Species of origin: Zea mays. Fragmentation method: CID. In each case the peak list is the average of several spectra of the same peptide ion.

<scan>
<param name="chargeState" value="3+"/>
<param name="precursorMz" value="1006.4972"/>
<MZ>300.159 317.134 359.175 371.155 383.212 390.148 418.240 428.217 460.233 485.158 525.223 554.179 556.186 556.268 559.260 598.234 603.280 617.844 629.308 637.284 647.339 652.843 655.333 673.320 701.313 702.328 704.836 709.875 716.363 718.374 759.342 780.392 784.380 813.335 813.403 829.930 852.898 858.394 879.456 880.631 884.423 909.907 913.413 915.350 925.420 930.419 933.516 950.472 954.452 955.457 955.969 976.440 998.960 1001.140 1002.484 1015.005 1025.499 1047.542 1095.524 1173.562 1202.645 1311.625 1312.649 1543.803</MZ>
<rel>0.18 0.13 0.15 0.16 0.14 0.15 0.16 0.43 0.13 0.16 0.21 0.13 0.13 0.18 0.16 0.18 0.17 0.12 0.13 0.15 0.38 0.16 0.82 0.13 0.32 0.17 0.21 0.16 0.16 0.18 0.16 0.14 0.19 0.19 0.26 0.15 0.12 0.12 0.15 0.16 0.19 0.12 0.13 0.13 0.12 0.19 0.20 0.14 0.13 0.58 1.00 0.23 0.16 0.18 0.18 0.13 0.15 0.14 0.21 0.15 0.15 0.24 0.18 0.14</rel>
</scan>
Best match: ADIQQVESTASDNVQGATGVNTLATQGVSR (prob. 90%)
PTMs: none | Monoisotopic mass: 3016.4697 Da | Matched intensity: 34% | Cleavages seen: 12 of 29 | Residues the ladder does not order: A1-I3, S8-N13, G16-T18, G19-L23, T25-Q26, G27-R30
Fragment matches: 655.333 = b6; 955.457 = b9-NH3; 428.217 = b4; 647.339 = y6; 784.380 = b7; 718.374 = y7; 556.268 = b5; 300.159 = b3; 418.240 = y4; 716.363 = y15²⁺; 1025.499 = b10-H2O; 1173.562 = y24-NH3²⁺; 1202.645 = y12; 829.930 = y17²⁺; 780.392 = y16²⁺; 1015.005 = y21-NH3²⁺; 629.308 = y6-H2O; 954.452 = b9-H2O